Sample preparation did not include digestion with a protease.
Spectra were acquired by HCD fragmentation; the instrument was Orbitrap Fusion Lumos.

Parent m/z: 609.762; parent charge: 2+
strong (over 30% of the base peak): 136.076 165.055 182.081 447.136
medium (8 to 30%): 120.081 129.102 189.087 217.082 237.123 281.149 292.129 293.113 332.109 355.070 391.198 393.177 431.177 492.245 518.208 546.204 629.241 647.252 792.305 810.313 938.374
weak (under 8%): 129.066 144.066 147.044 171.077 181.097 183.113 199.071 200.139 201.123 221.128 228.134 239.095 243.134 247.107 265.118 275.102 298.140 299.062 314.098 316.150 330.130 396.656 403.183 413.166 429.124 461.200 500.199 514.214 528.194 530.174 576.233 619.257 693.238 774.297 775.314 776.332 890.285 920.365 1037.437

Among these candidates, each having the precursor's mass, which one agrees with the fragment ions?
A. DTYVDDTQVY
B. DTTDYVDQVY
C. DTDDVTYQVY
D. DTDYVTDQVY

C (DTDDVTYQVY). Matched b and y fragment ions: 6 for A, 6 for B, 10 for C and 7 for D.

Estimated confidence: near certain, 99%
Identified fragments: 182.081 [y1] | 136.076 [imm Y] | 447.136 [b4] | 281.149 [y2] | 647.252 [b6] | 546.204 [b5] | 393.177 [int TYQ] | 629.241 [b6-H2O] | 292.129 [int YQ] | 792.305 [b7-H2O] | 217.082 [b2] | 189.087 [a2] | 332.109 [b3] | 431.177 [int TDDV] | 938.374 [b8] | 237.123 [int TY-CO] | 391.198 [y3-H2O] | 518.208 [a5] | 810.313 [b7] | 492.245 [int VTYQ] | 314.098 [b3-H2O] | 920.365 [b8-H2O] | 429.124 [b4-H2O] | 528.194 [b5-H2O] | 247.107 [int TY-H2O] | 265.118 [int TY] | 228.134 [int QV] | 200.139 [int QV-CO] | 199.071 [b2-H2O] | 316.150 [int DVT] | 298.140 [int DVT-H2O] | 330.130 [int DDV] | 201.123 [int VT] | 183.113 [int VT-H2O] | 1037.437 [b9] | 619.257 [a6]